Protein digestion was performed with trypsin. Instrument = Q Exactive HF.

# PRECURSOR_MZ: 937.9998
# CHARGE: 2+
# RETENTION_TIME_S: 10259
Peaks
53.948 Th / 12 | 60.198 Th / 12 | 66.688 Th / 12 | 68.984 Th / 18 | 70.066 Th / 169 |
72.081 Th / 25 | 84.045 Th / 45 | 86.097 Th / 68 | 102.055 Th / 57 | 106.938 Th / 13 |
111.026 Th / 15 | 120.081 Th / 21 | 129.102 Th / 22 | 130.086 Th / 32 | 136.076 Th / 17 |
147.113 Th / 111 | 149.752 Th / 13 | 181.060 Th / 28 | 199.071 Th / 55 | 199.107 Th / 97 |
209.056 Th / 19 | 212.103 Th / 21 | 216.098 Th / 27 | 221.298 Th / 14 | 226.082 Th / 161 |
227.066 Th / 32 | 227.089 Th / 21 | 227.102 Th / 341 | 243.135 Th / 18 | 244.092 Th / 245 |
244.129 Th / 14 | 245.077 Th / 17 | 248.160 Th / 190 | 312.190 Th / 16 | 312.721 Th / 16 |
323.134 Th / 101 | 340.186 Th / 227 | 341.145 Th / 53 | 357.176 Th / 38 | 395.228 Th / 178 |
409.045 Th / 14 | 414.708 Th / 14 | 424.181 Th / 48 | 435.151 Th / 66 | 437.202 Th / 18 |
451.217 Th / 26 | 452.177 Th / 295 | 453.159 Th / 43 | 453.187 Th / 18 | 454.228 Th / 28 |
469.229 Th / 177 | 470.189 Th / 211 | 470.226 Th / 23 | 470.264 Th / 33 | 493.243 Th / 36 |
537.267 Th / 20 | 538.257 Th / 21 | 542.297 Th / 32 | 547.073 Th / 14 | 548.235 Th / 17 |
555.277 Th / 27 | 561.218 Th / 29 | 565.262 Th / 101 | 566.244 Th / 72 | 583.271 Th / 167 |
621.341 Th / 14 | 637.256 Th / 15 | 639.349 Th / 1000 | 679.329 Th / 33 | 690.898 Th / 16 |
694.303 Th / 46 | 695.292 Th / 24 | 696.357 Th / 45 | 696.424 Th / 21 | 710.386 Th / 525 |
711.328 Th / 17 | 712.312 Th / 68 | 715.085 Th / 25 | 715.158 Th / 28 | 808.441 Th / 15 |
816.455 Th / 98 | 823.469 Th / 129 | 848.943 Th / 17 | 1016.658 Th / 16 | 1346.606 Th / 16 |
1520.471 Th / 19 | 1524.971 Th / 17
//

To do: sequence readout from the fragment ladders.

Charge 2+ and m/z 937.9998 put the neutral mass of the precursor at 1873.985 Da.

y ions read from the C-terminal end; the starting point is water plus a proton (19.018):
y1 147.113: +128.095 = K
y2 248.160: +101.047 = T
y3 395.228: +147.068 = F
y4 542.297: +147.069 = F
y5 639.349: +97.052 = P
y6 710.386: +71.037 = A
y7 823.469: +113.083 = L/I
Gap between the last y ion and the whole peptide (MH+): 1051.52 = a gap (residues unknown)

b series read N-terminus first; origin at a proton (1.007):
b2 244.092: +243.085 = a gap consistent with D + Q, or E + N, or G + W
b3 341.145: +97.053 = P
b4 470.189: +129.044 = E
b5 583.271: +113.082 = L/I
b6 712.312: +129.041 = E

Across the two ladders, b 712.312 to the complement of y 823.469: 340.22 = a gap (residues unknown)

The steps fix <gap 243.085>PELE<gap 340.22>LAPFFTK, where a mass stands for residues that they leave open. L is written for L/I.

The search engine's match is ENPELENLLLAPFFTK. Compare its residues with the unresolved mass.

Gap 243.085 -> EN (243.086)
Gap 340.22 -> NLL (340.211)
Its calculated mass is 1873.983 Da, and the precursor gives 1873.985.

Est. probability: 99%
Ions assigned: 147.113 y1 +K | 248.160 y2 +T | 395.228 y3 +F | 542.297 y4 +F | 639.349 y5 +P | 710.386 y6 +A | 823.469 y7 +L | 816.455 y14²⁺ | 244.092 b2 +EN | 341.145 b3 +P | 470.189 b4 +E | 583.271 b5 +L | 712.312 b6 +E | 129.102 y1-H2O | 130.086 y1-NH3 | 621.341 y5-H2O | 226.082 b2-H2O | 227.066 b2-NH3 | 323.134 b3-H2O | 452.177 b4-H2O | 453.159 b4-NH3 | 565.262 b5-H2O | 566.244 b5-NH3 | 694.303 b6-H2O | 695.292 b6-NH3 | 102.055 a1 | 216.098 a2 | 555.277 a5 | 199.107 int PE-CO | 212.103 int NP | 227.102 int PE | 243.135 int EL | 340.186 int PEL | 357.176 int LEN | 454.228 int NPEL | 469.229 int PELE | 470.264 int LENL | 493.243 int PFFT | 696.357 int PELENL | 70.066 P immonium | 84.045 E-H2O immonium | 86.097 L/I immonium | 120.081 F immonium